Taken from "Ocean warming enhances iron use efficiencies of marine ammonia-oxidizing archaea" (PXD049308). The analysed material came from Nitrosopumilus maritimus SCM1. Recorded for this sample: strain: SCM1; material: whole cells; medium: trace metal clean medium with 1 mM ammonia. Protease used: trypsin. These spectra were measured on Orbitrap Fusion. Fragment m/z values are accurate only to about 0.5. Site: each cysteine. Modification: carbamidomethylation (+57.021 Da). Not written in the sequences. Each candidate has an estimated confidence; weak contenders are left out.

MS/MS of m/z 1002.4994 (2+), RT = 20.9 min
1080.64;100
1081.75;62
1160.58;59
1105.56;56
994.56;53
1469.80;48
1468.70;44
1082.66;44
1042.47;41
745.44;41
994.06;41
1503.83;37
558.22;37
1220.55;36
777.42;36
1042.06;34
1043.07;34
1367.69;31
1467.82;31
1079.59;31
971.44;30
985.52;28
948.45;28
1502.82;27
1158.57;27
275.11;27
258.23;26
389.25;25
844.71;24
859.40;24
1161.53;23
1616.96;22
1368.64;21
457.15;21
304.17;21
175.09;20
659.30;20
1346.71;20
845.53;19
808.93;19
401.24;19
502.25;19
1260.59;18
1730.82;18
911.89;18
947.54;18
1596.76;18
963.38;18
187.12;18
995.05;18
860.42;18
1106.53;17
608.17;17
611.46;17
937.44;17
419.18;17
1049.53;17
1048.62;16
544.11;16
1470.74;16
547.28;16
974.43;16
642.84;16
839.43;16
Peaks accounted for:
275.11,y2
389.25,y3
502.25,y4
745.44,y7
844.71,y8
1260.59,y12
859.40,b7
1160.58,b10
1346.71,b12
1502.82,b14
258.23,y2-17
1161.53,b10 isotope
Possible peptides:
#1 IESEREDVSDVSGVLNQK	90%
Elemental formula: C82H138N24O34
Mass error: +1.8 ppm
From protein: ATPase V (Nmar_0503, A9A1Y6)
Protein's organism: Nitrosopumilus maritimus
Precursor neutral mass: 2002.984 Da
Residues the ladder does not order: I1-E6, V8-D10, G13-V14, Q17-K18